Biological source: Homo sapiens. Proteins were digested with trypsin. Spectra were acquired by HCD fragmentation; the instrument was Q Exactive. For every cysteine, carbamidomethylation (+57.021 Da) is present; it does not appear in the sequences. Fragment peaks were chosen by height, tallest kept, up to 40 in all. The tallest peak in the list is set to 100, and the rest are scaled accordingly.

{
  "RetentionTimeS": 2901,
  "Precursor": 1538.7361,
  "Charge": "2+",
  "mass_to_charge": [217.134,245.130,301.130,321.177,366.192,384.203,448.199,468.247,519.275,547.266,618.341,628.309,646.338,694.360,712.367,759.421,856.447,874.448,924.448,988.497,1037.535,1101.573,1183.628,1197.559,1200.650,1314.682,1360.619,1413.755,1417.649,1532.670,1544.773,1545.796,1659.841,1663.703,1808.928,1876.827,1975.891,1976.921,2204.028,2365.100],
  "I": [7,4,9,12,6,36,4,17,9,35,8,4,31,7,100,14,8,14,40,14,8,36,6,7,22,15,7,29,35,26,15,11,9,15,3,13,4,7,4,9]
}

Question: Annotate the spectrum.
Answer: 321.177 [y3+]; 468.247 [y4+]; 712.367 [y6+]; 924.448 [y8+]; 1037.535 [y9+]; 1197.559 [y10+]; 1360.619 [y11+]; 1417.649 [y12+]; 1532.670 [y13+]; 1663.703 [y14+]; 1876.827 [y16+]; 1975.891 [y17+]; 384.203 [b3+]; 547.266 [b4+]; 646.338 [b5+]; 759.421 [b6+]; 874.448 [b7+]; 988.497 [b8+]; 1101.573 [b9+]; 1200.650 [b10+]; 1314.682 [b11+]; 1413.755 [b12+]; 1544.773 [b13+]; 1659.841 [b14+]; 2365.100 [b20+]; 694.360 [y6-H2O+]; 366.192 [b3-H2O+]; 856.447 [b7-H2O+]; 1183.628 [b10-NH3+]; 519.275 [a4+]; 618.341 [a5+]; 217.134 [int(PF-CO)]; 245.130 [int(PF)]; 301.130 [int(HY)]; 448.199 [int(FHY)]

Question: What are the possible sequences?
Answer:
  VFHYVLDNLVNVMN[+0.9840]GYCLPDPFFSSK [confident, 99%]

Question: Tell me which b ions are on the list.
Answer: b3, b4, b5, b6, b7, b8, b9, b10, b11, b12, b13, b14 and b20.